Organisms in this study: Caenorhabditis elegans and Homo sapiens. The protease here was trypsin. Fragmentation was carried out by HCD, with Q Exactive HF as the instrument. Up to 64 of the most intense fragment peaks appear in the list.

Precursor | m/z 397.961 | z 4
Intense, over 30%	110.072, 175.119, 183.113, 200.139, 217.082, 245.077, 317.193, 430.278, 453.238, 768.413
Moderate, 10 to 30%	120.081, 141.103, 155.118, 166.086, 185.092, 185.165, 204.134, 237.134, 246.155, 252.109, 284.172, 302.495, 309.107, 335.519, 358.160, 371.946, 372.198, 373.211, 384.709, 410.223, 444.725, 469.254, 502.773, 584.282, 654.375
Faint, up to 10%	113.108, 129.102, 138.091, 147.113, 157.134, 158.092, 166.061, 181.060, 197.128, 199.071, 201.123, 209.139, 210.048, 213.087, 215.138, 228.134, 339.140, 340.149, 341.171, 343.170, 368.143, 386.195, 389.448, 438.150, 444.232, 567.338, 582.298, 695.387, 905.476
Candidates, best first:
#1 NLDELVHNSHLAAR, 99%
Bonds covered: 11 of 13; Protein: SAM50-like protein gop-3 (gop-3, P46576); Taxon: Caenorhabditis elegans; Measured neutral mass: 1587.815 Da; Residues whose order the peaks leave open: N1-L2, D3-E4
Matched peaks: immonium H (110.072), y8²⁺ (453.238), y3 (317.193), a2 (200.139), y4 (430.278), y7 (768.413), y1 (175.119), internal-DE (245.077), internal-DE-CO (217.082), y2 (246.155), y6 (654.375), y9²⁺ (502.773), internal-HN (252.109), y7²⁺ (384.709), internal-VH (237.134), y8³⁺ (302.495), y9³⁺ (335.519), y5²⁺ (284.172), internal-LDE (358.160), y10³⁺ (373.211), y8-NH3²⁺ (444.725), y5 (567.338), internal-HNS (339.140), y1-NH3 (158.092), b2 (228.134), y8-H2O²⁺ (444.232), internal-LDE-H2O (340.149), y8 (905.476), internal-VH-CO (209.139)